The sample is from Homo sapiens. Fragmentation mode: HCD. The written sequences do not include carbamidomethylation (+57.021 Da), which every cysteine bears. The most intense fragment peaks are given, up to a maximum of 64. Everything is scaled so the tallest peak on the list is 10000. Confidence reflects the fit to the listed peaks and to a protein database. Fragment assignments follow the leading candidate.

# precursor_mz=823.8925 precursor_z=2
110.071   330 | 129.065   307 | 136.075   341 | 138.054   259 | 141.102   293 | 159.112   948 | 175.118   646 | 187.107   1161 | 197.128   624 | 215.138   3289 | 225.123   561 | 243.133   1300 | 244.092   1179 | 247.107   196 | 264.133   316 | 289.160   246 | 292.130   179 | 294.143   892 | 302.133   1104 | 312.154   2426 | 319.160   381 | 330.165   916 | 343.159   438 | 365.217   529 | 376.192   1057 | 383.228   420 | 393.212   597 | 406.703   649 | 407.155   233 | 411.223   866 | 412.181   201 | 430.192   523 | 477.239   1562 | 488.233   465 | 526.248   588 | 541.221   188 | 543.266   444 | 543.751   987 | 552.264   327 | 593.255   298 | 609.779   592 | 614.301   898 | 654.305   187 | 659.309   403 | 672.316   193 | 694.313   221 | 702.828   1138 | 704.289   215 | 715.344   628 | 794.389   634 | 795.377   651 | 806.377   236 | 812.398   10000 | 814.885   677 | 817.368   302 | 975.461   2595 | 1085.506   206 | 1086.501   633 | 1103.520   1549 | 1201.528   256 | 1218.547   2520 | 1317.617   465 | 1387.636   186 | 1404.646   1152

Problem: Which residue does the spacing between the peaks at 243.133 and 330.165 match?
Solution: They sit 87.032 apart, and that matches serine (S) (residue mass 87.032).

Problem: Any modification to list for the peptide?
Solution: The answer is no.

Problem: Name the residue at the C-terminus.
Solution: Arginine (R).

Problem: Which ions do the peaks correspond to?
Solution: 175.12 -> y1 +R, 289.16 -> y2 +N, 376.19 -> y3 +S, 477.24 -> y4 +T, 614.30 -> y5 +H, 715.34 -> y6 +T, 812.40 -> y7 +P, 406.70 -> y7^2, 975.46 -> y8 +Y, 488.23 -> y8^2, 1103.52 -> y9 +Q, 552.26 -> y9^2, 1218.55 -> y10 +D, 609.78 -> y10^2, 1317.62 -> y11 +V, 659.31 -> y11^2, 1404.65 -> y12 +S, 702.83 -> y12^2, 243.13 -> b2 +EI, 330.17 -> b3 +S, 672.32 -> b6 +VDQ, 794.39 -> y7-H2O, 795.38 -> y7-NH3, 1085.51 -> y9-H2O, 1086.50 -> y9-NH3, 543.75 -> y9-NH3^2, 1201.53 -> y10-NH3, 694.31 -> y12-NH3^2, 225.12 -> b2-H2O, 312.15 -> b3-H2O, 411.22 -> b4-H2O, 526.25 -> b5-H2O, 654.31 -> b6-H2O, 817.37 -> b7-H2O, 215.14 -> a2, 814.89 -> precursor-H2O^2, 159.11 -> SV-CO internal, 187.11 -> SV internal, 244.09 -> DQ internal, 264.13 -> QY-CO internal, 292.13 -> QY internal, 302.13 -> SVD internal, 343.16 -> VDQ internal, 407.16 -> DQY internal, 430.19 -> SVDQ internal, 110.07 -> imm H, 136.08 -> imm Y

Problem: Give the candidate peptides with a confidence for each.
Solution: EISVDQYPTHTSNR
Conf.: secure, 99%